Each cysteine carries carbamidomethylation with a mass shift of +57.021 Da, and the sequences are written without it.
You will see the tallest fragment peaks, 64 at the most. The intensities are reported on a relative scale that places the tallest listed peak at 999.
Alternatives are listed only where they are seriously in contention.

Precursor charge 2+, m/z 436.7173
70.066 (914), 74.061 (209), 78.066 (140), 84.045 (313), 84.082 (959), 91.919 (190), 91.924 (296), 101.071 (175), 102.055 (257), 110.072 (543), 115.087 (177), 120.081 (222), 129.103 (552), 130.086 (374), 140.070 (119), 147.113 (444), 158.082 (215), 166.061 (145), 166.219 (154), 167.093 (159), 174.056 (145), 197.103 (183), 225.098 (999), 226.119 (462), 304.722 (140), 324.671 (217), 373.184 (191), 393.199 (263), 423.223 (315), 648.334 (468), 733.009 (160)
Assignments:
* 147.113 = y1+
* 423.223 = y3+
* 648.334 = y5+
* 324.671 = y5++
* 393.199 = y6++
* 225.098 = b2+
* 129.103 = y1-H2O+
* 130.086 = y1-NH3+
* 197.103 = a2+
* 226.119 = internal PQ
* 373.184 = internal PQF
* 70.066 = Imm-P
* 84.045 = Imm-E-H2O
* 84.082 = Imm-K-NH3
* 101.071 = Imm-Q
* 102.055 = Imm-E
* 110.072 = Imm-H
* 120.081 = Imm-F
Candidate sequences:
* SHPQFEK (0.95)
Monoisotopic mass: 871.4188 Da
Precursor error: +1.4 ppm
Intensity explained: 78%
Measured neutral mass: 871.420 Da

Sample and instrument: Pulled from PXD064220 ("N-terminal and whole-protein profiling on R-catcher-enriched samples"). Sample conditions: organism: Homo sapiens; material: cell line lysate, R-catcher-enriched proteins; treatment: R-catcher pull-down (N-terminal arginylation binder); extract: whole-protein tryptic digest, high-pH RPLC fractionated; fraction: high-pH fraction 10. The proteins had been digested by trypsin. Instrument: Q Exactive; fragmentation: HCD.